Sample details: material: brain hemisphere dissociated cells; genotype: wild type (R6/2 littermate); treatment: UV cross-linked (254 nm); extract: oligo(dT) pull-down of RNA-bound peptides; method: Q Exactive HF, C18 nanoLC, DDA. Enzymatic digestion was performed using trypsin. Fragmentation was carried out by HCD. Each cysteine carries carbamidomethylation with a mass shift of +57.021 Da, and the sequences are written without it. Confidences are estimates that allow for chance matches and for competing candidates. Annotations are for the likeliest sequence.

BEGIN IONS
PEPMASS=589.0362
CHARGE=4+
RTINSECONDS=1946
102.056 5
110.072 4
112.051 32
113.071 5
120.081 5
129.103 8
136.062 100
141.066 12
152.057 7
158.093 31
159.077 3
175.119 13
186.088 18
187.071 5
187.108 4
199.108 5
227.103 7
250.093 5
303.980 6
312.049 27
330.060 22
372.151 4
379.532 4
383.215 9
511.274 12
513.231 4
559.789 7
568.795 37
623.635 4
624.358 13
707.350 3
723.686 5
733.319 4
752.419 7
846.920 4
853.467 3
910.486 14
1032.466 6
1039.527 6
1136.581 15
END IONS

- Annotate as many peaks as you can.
  102.056 [imm E], 110.072 [imm H], 141.066 [internal-GT-H2O], 158.093 [a(2)], 159.077 [internal-GT], 175.119 [y(1)], 186.088 [b(2)], 187.071 [internal-GE], 199.108 [internal-PE-CO], 227.103 [internal-PE], 372.151 [b(4)], 379.532 [y(10)^3], 383.215 [y(3)], 511.274 [y(4)], 513.231 [internal-PEGTQ], 559.789 [y(10)-H2O^2], 568.795 [y(10)^2], 623.635 [y(17)^3], 624.358 [y(5)], 752.419 [y(6)], 853.467 [y(7)], 910.486 [y(8)], 1039.527 [y(9)], 1136.581 [y(10)]

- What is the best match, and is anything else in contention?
  NAGEIGEM[Oxidation]KDGVPEGTQLQAHR (99%)

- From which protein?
  Isoform 2 of Y-box-binding protein 3 (Ybx3, Q9JKB3-2), residues 183 to 204; it is shared, with other genes numbering 2.

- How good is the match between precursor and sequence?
  Against the calculated m/z of 589.0355, the error is +1.2 ppm.